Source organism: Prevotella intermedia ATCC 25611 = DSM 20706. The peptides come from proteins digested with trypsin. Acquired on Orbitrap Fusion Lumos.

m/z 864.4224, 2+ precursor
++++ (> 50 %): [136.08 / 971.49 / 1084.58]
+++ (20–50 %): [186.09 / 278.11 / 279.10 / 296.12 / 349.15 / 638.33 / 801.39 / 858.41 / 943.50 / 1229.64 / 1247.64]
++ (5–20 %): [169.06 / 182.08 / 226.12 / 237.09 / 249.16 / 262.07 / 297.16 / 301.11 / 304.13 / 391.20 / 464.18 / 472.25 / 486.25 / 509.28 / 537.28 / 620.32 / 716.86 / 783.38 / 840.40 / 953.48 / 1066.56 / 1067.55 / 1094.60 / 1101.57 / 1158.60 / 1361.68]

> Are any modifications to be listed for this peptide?
No, nothing to report.

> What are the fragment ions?
136.08 immonium Y; 182.08 y1; 186.09 int(NA); 278.11 y2-H2O; 279.10 y2-NH3; 296.12 y2; 349.15 y3-H2O; 391.20 int(LYN); 464.18 y4-NH3; 486.25 b9²⁺; 509.28 a5; 537.28 b5; 620.32 b6-H2O; 638.33 b6; 716.86 b13²⁺; 783.38 b7-H2O; 801.39 b7; 840.40 b8-H2O; 858.41 b8; 943.50 a9; 953.48 b9-H2O; 971.49 b9; 1066.56 b10-H2O; 1067.55 b10-NH3; 1084.58 b10; 1229.64 b11-H2O; 1247.64 b11; 1361.68 b12

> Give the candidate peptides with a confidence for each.
GLTQHTYGILYNANY (99%)

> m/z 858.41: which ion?
Ion: b8. m/z: 858.41. Corresponds to the first 8 residues (GLTQHTYG), charge 1+.